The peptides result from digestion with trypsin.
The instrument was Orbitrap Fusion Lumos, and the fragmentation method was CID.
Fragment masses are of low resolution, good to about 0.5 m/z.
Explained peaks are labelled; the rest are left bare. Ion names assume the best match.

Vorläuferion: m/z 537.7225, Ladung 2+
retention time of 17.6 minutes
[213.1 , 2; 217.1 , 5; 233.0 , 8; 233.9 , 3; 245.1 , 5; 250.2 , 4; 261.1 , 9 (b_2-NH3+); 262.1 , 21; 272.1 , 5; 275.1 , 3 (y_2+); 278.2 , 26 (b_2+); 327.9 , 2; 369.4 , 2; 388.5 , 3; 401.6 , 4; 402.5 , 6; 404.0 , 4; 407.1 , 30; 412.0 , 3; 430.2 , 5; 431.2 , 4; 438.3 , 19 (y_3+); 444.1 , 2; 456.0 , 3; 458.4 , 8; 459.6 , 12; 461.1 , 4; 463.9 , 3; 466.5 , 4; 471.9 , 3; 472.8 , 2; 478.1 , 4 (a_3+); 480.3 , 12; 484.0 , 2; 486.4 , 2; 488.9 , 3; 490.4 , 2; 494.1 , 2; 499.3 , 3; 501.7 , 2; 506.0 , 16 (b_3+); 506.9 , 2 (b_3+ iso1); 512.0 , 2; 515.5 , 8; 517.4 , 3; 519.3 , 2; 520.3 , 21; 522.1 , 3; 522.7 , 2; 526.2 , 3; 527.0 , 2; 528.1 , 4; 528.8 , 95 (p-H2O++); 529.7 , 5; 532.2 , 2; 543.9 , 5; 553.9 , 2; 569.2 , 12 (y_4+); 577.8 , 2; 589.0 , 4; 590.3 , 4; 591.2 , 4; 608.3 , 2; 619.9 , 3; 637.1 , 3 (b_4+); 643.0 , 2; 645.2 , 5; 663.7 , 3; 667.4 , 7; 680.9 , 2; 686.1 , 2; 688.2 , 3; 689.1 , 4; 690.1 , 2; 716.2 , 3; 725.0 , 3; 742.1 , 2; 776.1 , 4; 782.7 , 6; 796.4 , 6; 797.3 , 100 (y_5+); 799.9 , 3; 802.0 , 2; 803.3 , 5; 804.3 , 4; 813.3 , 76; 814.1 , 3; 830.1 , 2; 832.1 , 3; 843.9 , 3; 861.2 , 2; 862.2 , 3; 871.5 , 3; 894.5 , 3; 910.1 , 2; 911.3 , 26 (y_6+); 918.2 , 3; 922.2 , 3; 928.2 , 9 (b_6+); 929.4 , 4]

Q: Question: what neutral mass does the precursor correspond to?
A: 1073.430 Da, found by subtracting 1.00728 from the m/z and multiplying the difference by 2.

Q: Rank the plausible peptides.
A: YNC(nem)MYQK
ID confidence: 0.99

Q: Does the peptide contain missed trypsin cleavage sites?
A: None.

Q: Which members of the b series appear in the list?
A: b2, b3, b4 and b6.